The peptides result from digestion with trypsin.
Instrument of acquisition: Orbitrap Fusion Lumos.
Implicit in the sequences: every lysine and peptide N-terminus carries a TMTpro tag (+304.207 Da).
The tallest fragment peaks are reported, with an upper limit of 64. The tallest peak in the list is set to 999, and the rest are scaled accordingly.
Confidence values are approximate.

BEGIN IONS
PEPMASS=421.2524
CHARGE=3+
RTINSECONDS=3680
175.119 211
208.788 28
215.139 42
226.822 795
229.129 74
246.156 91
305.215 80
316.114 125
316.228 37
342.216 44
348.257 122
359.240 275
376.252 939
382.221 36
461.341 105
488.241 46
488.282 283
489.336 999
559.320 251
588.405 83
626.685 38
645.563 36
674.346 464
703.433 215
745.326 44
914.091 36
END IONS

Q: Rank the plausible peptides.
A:
#1 ALVDAELAR | firm

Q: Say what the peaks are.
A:
* 175.119 = y1
* 229.129 = y2-NH3
* 246.156 = y2
* 305.215 = tag ion
* 316.114 = int DAE
* 342.216 = y3-NH3
* 348.257 = a1
* 359.240 = y3
* 376.252 = b1
* 461.341 = a2
* 488.282 = y4
* 489.336 = b2
* 559.320 = y5
* 588.405 = b3
* 674.346 = y6
* 703.433 = b4

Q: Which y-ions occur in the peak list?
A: y1, y2, y3, y4, y5 and y6.

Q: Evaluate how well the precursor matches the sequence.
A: The m/z calculates to 421.2527, so the error is -0.7 ppm.

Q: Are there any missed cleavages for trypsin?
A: None present.

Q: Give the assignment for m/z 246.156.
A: m/z 246.156 represents y2, namely the last 2 residues (AR), charge 1+.